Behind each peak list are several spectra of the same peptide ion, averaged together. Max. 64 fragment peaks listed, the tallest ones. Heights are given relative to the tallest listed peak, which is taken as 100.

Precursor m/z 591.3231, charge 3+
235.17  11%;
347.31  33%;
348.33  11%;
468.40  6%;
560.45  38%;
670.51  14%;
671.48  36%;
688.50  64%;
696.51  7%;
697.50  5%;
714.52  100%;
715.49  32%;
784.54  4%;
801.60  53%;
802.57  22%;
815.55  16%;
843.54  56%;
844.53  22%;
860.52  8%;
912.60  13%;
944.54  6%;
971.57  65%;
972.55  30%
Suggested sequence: LRSEVEEQLQNVLSK, probability 90%
PTMs: none; Formula: C75H130N22O27; Calculated monoisotopic mass: 1770.9476 Da; Explained intensity: 94%; Residues the ladder does not order: L1-E6, N11-V12, L13-K15
Fragment assignments:
714.52 → b_6
971.57 → b_8
688.50 → y_6
843.54 → b_7
801.60 → y_7
560.45 → y_5
671.48 → y_6-NH3
347.31 → y_3
715.49 → b_6 M+1
972.55 → b_8 M+1
802.57 → y_7 M+1
844.53 → b_7 M+1
815.55 → a_7
670.51 → y_6-H2O
912.60 → y_8-NH3
696.51 → b_6-H2O
468.40 → b_4-H2O
784.54 → y_7-NH3

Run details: Material from Zea mays was analysed. Fragmentation by HCD. Fragment tolerance: 0.5 m/z.